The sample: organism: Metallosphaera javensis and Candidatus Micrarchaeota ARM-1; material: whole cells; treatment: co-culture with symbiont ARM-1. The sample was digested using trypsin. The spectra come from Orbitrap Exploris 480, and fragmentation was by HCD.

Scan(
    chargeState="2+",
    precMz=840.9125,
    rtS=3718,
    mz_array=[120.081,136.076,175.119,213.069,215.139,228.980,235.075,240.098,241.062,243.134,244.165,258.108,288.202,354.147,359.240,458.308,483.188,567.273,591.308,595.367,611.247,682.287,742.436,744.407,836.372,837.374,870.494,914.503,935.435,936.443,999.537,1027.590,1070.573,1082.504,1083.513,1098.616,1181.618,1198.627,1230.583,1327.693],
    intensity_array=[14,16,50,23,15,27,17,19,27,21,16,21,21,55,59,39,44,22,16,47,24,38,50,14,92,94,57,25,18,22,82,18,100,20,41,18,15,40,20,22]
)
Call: C[+39.9949]PIEQAEQFHVALR (more likely than not)
Peak annotations: 120.081 [imm(F)] | 175.119 [y(1)] | 213.069 [a(2)] | 215.139 [int. IE-CO] | 240.098 [int. EQ-H2O] | 241.062 [b(2)] | 243.134 [int. IE] | 258.108 [int. EQ] | 288.202 [y(2)] | 354.147 [b(3)] | 359.240 [y(3)] | 458.308 [y(4)] | 483.188 [b(4)] | 591.308 [y(10)-NH3 2+] | 595.367 [y(5)] | 611.247 [b(5)] | 682.287 [b(6)] | 742.436 [y(6)] | 870.494 [y(7)] | 999.537 [y(8)] | 1070.573 [y(9)] | 1181.618 [y(10)-NH3] | 1198.627 [y(10)]